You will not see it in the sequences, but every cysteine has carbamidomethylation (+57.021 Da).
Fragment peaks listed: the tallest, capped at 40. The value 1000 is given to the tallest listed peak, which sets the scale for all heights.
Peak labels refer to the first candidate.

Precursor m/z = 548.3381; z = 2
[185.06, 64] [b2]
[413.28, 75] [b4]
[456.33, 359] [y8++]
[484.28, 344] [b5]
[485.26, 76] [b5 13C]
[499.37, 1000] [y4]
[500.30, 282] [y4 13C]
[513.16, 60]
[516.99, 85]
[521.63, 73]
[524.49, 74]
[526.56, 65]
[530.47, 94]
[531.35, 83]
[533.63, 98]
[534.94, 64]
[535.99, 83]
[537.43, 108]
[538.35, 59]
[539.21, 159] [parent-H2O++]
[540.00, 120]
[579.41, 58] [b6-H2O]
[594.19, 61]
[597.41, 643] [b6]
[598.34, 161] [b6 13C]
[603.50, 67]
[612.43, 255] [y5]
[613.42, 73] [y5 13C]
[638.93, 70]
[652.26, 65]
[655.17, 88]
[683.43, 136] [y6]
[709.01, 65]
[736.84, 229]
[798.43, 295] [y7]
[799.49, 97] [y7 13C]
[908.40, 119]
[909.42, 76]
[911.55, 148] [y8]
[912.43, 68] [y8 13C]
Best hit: ALIDALPQVR [0.99]
PTMs: none
Molecular formula: C49H86N14O14
Theoretical neutral mass: 1094.6448 Da
Intensity explained: 69%
Backbone bonds with an ion: 5 of 9
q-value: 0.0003
Order not shown by the fragments: A1-L2, P7-R10

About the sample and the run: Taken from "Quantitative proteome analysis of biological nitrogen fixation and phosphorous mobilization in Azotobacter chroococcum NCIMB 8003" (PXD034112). Recorded for this sample: organism: Azotobacter chroococcum; strain: NCIMB 8003; material: cells. Proteolysis: trypsin. Instrument: Orbitrap Fusion; fragmentation: CID. The fragment scans are low resolution (about ±0.5 m/z).